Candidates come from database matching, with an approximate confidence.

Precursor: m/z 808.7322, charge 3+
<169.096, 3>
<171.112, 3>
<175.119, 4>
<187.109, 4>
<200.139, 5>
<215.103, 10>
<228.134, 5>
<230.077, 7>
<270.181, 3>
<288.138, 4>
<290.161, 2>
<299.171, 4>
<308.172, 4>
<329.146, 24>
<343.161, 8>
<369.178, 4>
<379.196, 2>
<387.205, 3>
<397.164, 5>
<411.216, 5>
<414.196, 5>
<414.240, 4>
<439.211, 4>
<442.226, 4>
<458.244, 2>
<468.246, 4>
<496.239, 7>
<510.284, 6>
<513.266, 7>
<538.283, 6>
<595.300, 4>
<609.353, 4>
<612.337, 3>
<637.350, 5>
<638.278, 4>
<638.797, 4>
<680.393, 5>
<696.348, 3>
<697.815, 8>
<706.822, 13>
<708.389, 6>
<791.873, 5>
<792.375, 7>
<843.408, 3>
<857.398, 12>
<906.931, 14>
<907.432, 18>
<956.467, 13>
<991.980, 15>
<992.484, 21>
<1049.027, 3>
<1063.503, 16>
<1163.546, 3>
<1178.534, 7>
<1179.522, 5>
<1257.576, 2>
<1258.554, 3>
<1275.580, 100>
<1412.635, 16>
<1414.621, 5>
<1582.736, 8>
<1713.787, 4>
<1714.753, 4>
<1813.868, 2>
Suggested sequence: unknown
Measured neutral mass: 2423.175 Da

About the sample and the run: Sample organism: Homo sapiens. Sample details: strain: HepG2; material: cell lysate; extract: anti-Flag pull-down; time: 24 h after adenovirus. Proteins were subjected to digestion with trypsin. Acquired on Orbitrap Fusion with HCD.